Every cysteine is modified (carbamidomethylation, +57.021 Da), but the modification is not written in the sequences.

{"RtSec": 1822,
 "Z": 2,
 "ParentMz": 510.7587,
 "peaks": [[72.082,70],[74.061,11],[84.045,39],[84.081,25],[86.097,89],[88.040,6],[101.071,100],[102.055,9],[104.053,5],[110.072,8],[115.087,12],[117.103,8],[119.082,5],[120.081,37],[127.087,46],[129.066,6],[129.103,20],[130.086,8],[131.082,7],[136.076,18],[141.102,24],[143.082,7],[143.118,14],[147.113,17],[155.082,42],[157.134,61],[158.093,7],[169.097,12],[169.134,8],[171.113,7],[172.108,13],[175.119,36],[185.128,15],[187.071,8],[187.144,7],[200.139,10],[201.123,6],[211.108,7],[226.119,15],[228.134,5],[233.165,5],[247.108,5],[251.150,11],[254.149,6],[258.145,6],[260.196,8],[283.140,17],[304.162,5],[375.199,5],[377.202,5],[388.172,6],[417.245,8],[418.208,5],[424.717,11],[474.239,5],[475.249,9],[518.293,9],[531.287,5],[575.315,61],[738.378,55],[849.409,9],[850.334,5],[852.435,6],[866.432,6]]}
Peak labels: 74.061 -> imm(T) | 84.045 -> imm(E-H2O) | 86.097 -> imm(L/I) | 101.071 -> imm(Q) | 102.055 -> imm(E) | 127.087 -> a2 | 136.076 -> imm(Y) | 155.082 -> b2 | 158.093 -> y1-NH3 | 175.119 -> y1 | 283.140 -> b3 | 304.162 -> y2 | 417.245 -> y3 | 424.717 -> y7-H2O²⁺ | 518.293 -> y4 | 575.315 -> y5 | 738.378 -> y6 | 849.409 -> y7-NH3 | 866.432 -> y7
Best candidate: GPQYGTLER (prob. 99%)
Elemental formula: C44H69N13O15
Mass error: -0.7 ppm
Cleavages seen: 7 of 8
Protein's organism: Sparus aurata
Observed mass: 1019.503 Da

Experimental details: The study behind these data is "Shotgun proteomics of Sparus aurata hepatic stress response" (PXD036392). The analysed material came from Sparus aurata. enzyme=trypsin. Spectra from Q Exactive.